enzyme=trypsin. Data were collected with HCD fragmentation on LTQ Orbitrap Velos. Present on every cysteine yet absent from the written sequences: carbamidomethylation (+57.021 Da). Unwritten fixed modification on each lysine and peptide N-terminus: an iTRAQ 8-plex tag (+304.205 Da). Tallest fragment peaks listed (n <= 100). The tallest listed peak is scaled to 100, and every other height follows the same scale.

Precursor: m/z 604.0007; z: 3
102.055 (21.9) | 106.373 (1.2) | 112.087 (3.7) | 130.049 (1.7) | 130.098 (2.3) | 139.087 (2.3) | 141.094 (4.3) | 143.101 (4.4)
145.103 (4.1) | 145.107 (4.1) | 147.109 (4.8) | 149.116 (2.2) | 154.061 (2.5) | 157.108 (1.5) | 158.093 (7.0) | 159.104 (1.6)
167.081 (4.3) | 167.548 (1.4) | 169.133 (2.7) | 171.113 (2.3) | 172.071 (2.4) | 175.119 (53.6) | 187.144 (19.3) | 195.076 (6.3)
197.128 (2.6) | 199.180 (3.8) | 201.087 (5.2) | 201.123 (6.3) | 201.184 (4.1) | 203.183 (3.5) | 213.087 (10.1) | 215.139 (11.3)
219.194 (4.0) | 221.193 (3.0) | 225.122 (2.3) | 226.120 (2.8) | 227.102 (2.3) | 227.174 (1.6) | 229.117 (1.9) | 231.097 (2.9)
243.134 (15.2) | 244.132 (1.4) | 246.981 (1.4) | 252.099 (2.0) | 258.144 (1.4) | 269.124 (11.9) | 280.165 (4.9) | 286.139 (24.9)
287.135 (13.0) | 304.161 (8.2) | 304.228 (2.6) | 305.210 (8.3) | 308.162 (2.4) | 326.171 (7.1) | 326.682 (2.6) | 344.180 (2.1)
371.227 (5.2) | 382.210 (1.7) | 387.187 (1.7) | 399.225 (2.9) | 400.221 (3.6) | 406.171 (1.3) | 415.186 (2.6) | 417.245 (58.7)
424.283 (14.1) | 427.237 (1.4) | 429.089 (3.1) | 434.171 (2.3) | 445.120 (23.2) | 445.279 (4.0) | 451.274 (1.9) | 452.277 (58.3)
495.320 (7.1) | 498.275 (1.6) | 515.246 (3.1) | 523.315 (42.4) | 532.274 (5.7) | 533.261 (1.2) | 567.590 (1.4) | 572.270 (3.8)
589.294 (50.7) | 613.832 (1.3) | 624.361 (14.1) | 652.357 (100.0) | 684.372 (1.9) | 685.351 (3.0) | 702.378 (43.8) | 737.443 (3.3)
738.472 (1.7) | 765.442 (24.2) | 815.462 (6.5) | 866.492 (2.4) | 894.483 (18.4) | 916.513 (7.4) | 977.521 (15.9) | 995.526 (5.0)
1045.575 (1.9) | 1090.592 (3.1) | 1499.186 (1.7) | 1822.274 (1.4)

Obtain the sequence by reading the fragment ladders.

The precursor's neutral mass is 1808.980 Da, given m/z 604.0007 and charge 3+.

y series, read from the C-terminus, starting from water plus a proton (19.018):
y1 175.119: +156.101 = R
y2 304.161: +129.042 = E
y3 417.245: +113.084 = L/I
y4 532.274: +115.029 = D
y5 589.294: +57.020 = G
y6 702.378: +113.084 = L/I
y7 815.462: +113.084 = L/I
y8 916.513: +101.051 = T
y9 1045.575: +129.062 = E
From the final y ion to the full peptide (MH+): 764.41 = residues not identified by this step

Reading the b ions from the N-terminus, with a proton (1.007) as the start:
b1 452.277: +451.270 = F with the terminal +304.21
b2 523.315: +71.038 = A
b3 652.357: +129.042 = E
b4 765.442: +113.085 = L/I
b5 894.483: +129.041 = E
b6 995.526: +101.043 = T

Peptide: FAELETILGDIER | calculated mass: 1808.983 Da. Caveat: nothing in these steps tells L from I.

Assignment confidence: 0.99
Peak identities: 102.055 -> imm. E, 112.087 -> imm. R-NH3, 157.108 -> y1-H2O, 158.093 -> y1-NH3, 171.113 -> LG internal, 175.119 -> y1, 187.144 -> TI-CO internal, 197.128 -> TI-H2O internal, 199.180 -> IL-CO internal, 201.087 -> AE internal, 201.123 -> DI-CO internal, 213.087 -> ET-H2O internal, 215.139 -> TI internal, 225.122 -> EL-H2O internal, 227.174 -> IL internal, 229.117 -> DI internal, 231.097 -> ET internal, 243.134 -> EL internal, 286.139 -> y5-H2O²⁺, 287.135 -> y2-NH3, 304.161 -> y2, 305.210 -> intact tag, 326.171 -> LET-H2O internal, 344.180 -> LET internal, 399.225 -> y3-H2O, 400.221 -> y3-NH3, 415.186 -> GDIE internal, 417.245 -> y3, 424.283 -> a1, 452.277 -> b1, 495.320 -> a2, 515.246 -> y4-NH3, 523.315 -> b2, 532.274 -> y4, 572.270 -> y5-NH3, 589.294 -> y5, 624.361 -> a3, 652.357 -> b3, 684.372 -> y6-H2O, 685.351 -> y6-NH3, 702.378 -> y6, 737.443 -> a4, 765.442 -> b4, 815.462 -> y7, 866.492 -> a5, 894.483 -> b5, 916.513 -> y8, 977.521 -> b6-H2O, 995.526 -> b6, 1045.575 -> y9, 1090.592 -> b7-H2O